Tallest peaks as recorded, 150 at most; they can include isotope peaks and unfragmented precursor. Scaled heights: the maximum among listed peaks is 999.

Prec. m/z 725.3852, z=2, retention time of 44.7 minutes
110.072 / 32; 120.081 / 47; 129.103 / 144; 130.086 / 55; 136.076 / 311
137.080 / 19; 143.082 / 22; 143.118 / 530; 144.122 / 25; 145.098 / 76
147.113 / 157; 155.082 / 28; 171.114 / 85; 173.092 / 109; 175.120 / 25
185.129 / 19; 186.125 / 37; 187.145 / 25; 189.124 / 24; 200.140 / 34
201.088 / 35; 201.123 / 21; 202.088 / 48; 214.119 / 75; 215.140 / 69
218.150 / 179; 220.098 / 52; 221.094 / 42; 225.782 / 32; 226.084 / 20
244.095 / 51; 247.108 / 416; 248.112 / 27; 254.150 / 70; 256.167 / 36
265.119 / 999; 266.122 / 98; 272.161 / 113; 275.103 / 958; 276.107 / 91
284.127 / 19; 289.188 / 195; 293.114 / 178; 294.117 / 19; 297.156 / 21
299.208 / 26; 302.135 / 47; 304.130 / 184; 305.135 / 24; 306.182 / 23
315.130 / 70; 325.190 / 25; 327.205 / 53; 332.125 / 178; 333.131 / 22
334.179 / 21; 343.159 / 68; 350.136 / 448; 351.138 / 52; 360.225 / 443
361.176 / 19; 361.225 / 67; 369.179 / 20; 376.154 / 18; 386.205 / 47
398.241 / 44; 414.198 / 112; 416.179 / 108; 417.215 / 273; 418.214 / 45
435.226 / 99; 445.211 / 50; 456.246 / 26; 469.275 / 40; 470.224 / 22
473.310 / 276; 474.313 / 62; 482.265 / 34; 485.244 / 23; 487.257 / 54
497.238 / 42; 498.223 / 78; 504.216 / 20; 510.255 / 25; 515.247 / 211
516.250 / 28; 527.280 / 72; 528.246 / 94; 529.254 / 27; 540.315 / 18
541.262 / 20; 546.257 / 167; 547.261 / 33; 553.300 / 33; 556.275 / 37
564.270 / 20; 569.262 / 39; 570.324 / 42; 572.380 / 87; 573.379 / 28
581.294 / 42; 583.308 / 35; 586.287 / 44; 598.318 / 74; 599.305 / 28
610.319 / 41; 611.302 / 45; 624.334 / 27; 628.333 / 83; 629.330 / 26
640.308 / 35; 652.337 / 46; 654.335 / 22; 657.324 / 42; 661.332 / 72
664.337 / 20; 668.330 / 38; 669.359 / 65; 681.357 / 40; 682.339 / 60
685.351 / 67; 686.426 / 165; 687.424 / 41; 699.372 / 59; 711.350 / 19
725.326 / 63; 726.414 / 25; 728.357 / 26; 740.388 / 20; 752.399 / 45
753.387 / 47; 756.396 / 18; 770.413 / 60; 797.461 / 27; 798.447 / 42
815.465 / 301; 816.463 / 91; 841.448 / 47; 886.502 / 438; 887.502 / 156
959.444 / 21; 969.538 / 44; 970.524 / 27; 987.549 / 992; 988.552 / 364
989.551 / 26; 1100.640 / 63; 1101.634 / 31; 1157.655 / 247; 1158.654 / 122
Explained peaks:
ion	m/z
y1-H2O	129.103
y1-NH3	130.086
immonium Y	136.076
immonium Y isotope	137.080
internal AA	143.082
internal GI-CO	143.118
internal GI-CO isotope	144.122
internal TA-CO	145.098
y1	147.113
internal TA-H2O	155.082
internal GI	171.114
internal TA	173.092
internal IA	185.129
internal NV-CO	186.125
internal IT-CO	187.145
y2-H2O	200.140
internal AE	201.088
y2-NH3	201.123
internal NV	214.119
internal IT	215.140
y2	218.150
internal YG	221.094
internal EN-H2O	226.084
internal EN	244.095
internal IAA	256.167
a2	265.119
a2 isotope	266.122
y3-NH3	272.161
b2-H2O	275.103
b2-H2O isotope	276.107
internal TAE-H2O	284.127
y3	289.188
b2	293.114
b2 isotope	294.117
internal TAE	302.135
internal AEN	315.130
internal NVI	327.205
b3-H2O	332.125
b3-H2O isotope	333.131
internal YGI	334.179
internal ENV	343.159
b3	350.136
b3 isotope	351.138
y4	360.225
y4 isotope	361.225
internal NVIA	398.241
internal AENV	414.198
internal TAEN	416.179
internal YGIT	435.226
b4-H2O	445.211
internal ENVI	456.246
y5	473.310
y5 isotope	474.313
b5-H2O	546.257
b5-H2O isotope	547.261
b5	564.270
y12-H2O++	570.324
y6	572.380
y6 isotope	573.379
y7	686.426
y7 isotope	687.424
y8-H2O	797.461
y8	815.465
y8 isotope	816.463
y9	886.502
y9 isotope	887.502
b9-H2O	959.444
y10-H2O	969.538
y10-NH3	970.524
y10	987.549
y10 isotope	988.552
y10 2nd isotope	989.551
y11	1100.640
y11 isotope	1101.634
y12	1157.655
y12 isotope	1158.654
Sequence: EYGITAENVIAAAK
Certainty: secure, 99%
Modified residues: none
Elemental formula: C64H104N16O22
Calculated mass: 1448.7511 Da
Mass error: +3.3 ppm
Matched intensity: 74%
Bond coverage: 12 of 13
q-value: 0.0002
Order not shown by the fragments: E1-Y2

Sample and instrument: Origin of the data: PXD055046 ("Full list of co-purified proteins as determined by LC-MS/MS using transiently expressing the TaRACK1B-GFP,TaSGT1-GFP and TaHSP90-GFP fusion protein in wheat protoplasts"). The sample originates from Triticum aestivum. Experimental condition: material: protoplasts; genotype: transient expression of TaSGT1-GFP; treatment: bait TaSGT1-GFP; time: 16 h after transfection; extract: immunoprecipitation eluate. Enzyme: trypsin. Tandem mass spectra were obtained by HCD.